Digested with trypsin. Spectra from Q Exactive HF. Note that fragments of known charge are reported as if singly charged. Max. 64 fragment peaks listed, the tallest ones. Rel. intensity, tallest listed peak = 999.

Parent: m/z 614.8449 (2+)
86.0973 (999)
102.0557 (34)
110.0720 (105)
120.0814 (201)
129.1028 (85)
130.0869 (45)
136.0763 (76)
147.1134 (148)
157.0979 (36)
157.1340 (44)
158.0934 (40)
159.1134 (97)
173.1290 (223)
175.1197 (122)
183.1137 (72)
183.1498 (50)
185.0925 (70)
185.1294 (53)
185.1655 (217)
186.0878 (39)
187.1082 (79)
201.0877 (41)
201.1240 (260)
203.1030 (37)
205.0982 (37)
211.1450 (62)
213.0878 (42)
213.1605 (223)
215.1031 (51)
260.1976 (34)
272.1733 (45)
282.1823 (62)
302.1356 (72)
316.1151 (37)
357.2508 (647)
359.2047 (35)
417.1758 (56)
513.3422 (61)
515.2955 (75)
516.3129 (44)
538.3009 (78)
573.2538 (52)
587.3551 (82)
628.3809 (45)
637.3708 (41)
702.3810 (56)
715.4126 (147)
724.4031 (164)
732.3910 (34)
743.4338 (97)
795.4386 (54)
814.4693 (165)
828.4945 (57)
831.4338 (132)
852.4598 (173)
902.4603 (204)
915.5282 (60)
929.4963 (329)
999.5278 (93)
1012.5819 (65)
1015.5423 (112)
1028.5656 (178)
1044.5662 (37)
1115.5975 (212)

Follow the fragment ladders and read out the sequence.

With a charge of 2+, the precursor at m/z 614.8449 amounts to 1227.675 Da as a neutral molecule.

y ions read from the C-terminal end; the starting point is water plus a proton (19.018):
y1 147.1134: +128.0956 = K
y2 260.1976: +113.0842 = L/I
y3 357.2508: +97.0532 = P
y? 513.3422: +156.0914 = tentatively R, or G + V, order unknown
y? 743.4338: +230.0916 = tentatively E + T, or M + V, order unknown
y? 814.4693: +71.0355 = A
y? 929.4963: +115.0270 = D
y? 1028.5656: +99.0693 = V
y? 1115.5975: +87.0319 = S
MH+ minus the last y ion: 113.09 = L/I

Putting the steps together: LSVDA<230.0916><156.0914>PLK. This is not a full sequence. Mass does not tell L from I, so L stands for either.

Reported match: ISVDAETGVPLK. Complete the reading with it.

ET accounts for the 230.0916 gap (calc. 230.090).
GV accounts for the 156.0914 gap (calc. 156.090).
Calculated mass 1227.671 Da; observed 1227.675 Da.

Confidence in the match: confident, 99%
Interpreted peaks: 86.0973 immonium L/I | 357.2508 y3 | 929.4963 y9 | 201.1240 b2 | 173.1290 a2 | 1115.5975 y11 | 1028.5656 y10 | 814.4693 y8 | 147.1134 y1 | 159.1134 internal SV-CO | 743.4338 y7 | 129.1028 y1-H2O | 187.1082 internal SV | 302.1356 internal SVD | 183.1137 b2-H2O | 282.1823 b3-H2O | 211.1450 internal PL | 513.3422 y5 | 215.1031 internal VD | 183.1498 internal PL-CO | 130.0869 y1-NH3 | 201.0877 internal AE | 316.1151 internal DAE | 157.0979 internal GV | 260.1976 y2 | 102.0557 immonium E